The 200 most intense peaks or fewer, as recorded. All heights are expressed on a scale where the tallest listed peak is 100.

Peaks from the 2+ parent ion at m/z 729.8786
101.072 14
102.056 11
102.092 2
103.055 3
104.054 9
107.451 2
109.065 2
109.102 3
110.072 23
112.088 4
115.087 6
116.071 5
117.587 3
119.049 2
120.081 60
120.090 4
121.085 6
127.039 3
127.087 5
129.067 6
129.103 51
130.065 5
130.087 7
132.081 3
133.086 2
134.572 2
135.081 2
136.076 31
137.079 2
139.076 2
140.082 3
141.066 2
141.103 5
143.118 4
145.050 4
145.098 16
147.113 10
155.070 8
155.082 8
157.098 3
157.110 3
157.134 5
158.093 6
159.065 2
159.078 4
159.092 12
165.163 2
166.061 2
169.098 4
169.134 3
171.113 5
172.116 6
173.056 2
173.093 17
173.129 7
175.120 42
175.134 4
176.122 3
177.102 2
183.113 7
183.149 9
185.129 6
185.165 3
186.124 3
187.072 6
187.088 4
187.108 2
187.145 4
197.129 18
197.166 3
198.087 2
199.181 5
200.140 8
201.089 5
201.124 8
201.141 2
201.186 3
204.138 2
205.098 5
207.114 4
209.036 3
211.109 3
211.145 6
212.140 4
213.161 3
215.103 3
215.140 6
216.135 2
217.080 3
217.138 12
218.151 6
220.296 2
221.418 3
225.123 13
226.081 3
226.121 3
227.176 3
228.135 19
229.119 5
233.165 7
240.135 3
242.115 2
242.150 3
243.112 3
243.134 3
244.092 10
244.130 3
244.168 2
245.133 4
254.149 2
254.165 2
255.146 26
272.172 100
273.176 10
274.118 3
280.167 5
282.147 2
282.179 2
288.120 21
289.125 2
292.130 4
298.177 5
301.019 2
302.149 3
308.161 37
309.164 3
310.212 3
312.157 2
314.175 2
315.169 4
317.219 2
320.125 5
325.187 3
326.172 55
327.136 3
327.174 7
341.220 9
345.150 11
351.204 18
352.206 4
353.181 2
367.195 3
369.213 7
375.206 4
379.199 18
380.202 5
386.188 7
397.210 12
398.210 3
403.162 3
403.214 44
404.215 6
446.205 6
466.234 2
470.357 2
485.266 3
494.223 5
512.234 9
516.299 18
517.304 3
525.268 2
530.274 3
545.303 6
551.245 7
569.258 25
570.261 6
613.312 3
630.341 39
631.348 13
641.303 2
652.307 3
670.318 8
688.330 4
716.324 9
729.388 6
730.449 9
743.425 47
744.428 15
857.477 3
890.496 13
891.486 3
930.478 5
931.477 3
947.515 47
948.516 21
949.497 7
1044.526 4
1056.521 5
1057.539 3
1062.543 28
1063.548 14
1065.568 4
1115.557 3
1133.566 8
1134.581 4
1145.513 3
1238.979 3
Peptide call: [Gln->pyro-Glu]-QLTADGFLNLMPR
Confidence: high
Theoretical neutral mass: 1457.7337 Da; Error: +6.1 ppm; Explained intensity: 63%; Bond coverage: 11 of 12; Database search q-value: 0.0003; Measured neutral mass: 1457.743 Da; Order not shown by the fragments: Q1-L2
Fragment assignments: 175.12 y1 +R, 272.17 y2 +P, 403.21 y3 +M, 516.30 y4 +L, 630.34 y5 +N, 743.43 y6 +L, 890.50 y7 +F, 947.52 y8 +G, 1062.54 y9 +D, 225.12 b2 +[Gln->pyro-Glu]-QL, 326.17 b3 +T, 397.21 b4 +A, 512.23 b5 +D, 569.26 b6 +G, 716.32 b7 +F, 157.11 y1-H2O, 158.09 y1-NH3, 255.15 y2-NH3, 386.19 y3-NH3, 613.31 y5-NH3, 1044.53 y9-H2O, 207.11 b2-H2O, 308.16 b3-H2O, 379.20 b4-H2O, 494.22 b5-H2O, 551.25 b6-H2O, 197.13 a2, 298.18 a3, 369.21 a4, 688.33 a7, 145.10 int TA-CO, 155.08 int TA-H2O, 159.08 int AD-CO, 173.06 int DG, 173.09 int TA, 177.10 int GF-CO, 187.07 int AD, 187.15 int LT-CO, 200.14 int LN-CO, 205.10 int GF, 215.14 int LT, 217.14 int LM-CO, 228.14 int LN, 244.09 int ADG, 245.13 int LM, 288.12 int TAD, 320.13 int DGF, 341.22 int LNL, 375.21 int FLN, 101.07 immonium Q, 104.05 immonium M, 112.09 immonium R-NH3, 120.08 immonium F, 121.09 immonium F 13C, 176.12 y1 13C, 201.14 int LN-CO 13C, 273.18 y2 13C, 289.13 int TAD 13C, 309.16 b3-H2O 13C, 327.17 b3 13C, 380.20 b4-H2O 13C, 398.21 b4 13C, 404.22 y3 13C, 517.30 y4 13C, 570.26 b6 13C, 631.35 y5 13C, 744.43 y6 13C, 948.52 y8 13C, 1063.55 y9 13C

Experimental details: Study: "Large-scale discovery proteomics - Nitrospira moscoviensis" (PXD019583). Source organism: Nitrospira moscoviensis. Conditions of this sample: strain: M-1; genome: NZ_CP011801.1; material: cells; medium: NOB mineral salts medium with nitrite; setting: membrane bioreactor, steady state; extract: membrane protein fraction (DDM solubilised). Digestion: trypsin. Analysis was carried out on Q Exactive.